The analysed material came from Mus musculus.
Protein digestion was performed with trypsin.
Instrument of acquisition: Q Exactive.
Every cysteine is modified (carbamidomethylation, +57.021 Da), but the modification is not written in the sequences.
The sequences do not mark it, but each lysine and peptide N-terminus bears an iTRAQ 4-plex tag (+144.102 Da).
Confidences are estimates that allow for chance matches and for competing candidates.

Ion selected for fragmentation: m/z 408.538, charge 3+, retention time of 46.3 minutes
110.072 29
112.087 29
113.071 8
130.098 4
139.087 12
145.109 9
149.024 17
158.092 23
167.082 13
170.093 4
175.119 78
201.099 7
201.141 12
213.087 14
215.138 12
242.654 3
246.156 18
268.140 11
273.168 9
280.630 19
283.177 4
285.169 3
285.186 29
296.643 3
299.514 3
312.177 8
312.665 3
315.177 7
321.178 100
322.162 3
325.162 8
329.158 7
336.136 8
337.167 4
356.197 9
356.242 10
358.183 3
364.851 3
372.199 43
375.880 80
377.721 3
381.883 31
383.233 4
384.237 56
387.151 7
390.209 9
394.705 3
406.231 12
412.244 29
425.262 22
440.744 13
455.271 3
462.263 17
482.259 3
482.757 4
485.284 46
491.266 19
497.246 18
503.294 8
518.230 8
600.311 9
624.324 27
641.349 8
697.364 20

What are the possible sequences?
* QRPDLGS[+79.9663]AR - 0.99

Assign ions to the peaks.
m/z 175.12: y_1
m/z 246.16: y_2
m/z 273.17: b_1
m/z 215.14: b_2^2
m/z 641.35: b_4
m/z 321.18: b_4^2
m/z 377.72: b_5^2
m/z 406.23: b_6^2
m/z 158.09: y_1-17
m/z 315.18: y_3-98
m/z 372.20: y_4-98
m/z 485.28: y_5-98
m/z 600.31: y_6-98
m/z 697.36: y_7-98
m/z 412.24: b_2-17
m/z 624.32: b_4-17
m/z 312.18: b_4-18^2
m/z 312.67: b_4-17^2
m/z 440.74: b_7-98^2
m/z 375.88: parent-98^3
m/z 213.09: internal PD
m/z 112.09: Imm-R-17
m/z 145.11: whole tag

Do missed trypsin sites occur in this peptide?
There are none.

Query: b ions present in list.
b1, b2, b4, b5 and b6.

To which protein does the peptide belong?
DNA replication licensing factor MCM4 (Mcm4, P49717), residues 113 to 121.